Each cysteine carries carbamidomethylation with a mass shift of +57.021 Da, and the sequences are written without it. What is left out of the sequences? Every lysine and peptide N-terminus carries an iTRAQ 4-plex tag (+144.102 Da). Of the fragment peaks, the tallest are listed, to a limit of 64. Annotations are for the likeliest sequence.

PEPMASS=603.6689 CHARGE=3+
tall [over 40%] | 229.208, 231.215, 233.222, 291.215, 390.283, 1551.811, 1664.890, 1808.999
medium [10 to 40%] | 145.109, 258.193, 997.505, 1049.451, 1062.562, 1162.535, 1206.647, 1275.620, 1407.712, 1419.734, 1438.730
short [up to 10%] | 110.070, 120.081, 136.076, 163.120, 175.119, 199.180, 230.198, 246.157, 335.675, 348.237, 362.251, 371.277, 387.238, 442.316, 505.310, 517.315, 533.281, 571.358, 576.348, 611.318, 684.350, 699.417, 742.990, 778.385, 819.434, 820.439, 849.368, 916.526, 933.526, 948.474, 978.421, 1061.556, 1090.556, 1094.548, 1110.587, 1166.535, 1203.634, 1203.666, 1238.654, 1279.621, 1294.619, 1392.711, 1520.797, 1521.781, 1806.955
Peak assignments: {"145.109": "cleaved tag", "230.198": "a1", "258.193": "b1", "291.215": "y1", "371.277": "b2", "390.283": "y2", "442.316": "b3", "505.310": "y3", "571.358": "b4", "576.348": "y4", "611.318": "y10-NH3++", "684.350": "y11++", "699.417": "b5", "997.505": "y8", "1110.587": "y9", "1238.654": "y10", "1419.734": "b12", "1438.730": "y12", "1551.811": "y13", "1808.999": "prec"}
Proposed sequence: IIAEQLGVNEADVK, carrying a sodium ion in place of a proton (+21.982 Da) at an undetermined site (0.90)

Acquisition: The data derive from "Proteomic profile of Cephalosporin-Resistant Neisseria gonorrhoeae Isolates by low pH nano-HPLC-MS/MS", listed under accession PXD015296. The origin of the sample is Neisseria gonorrhoeae. The sample: material: cells; medium: GC agar; time: 20 h growth; extract: whole-cell lysate, tryptic peptides; itraq channels: reference strain ATCC 49226 (114) and three cephalosporin-resistant clinical isolates (115, 116, 117). Proteins were proteolysed with trypsin. Recorded on Q Exactive.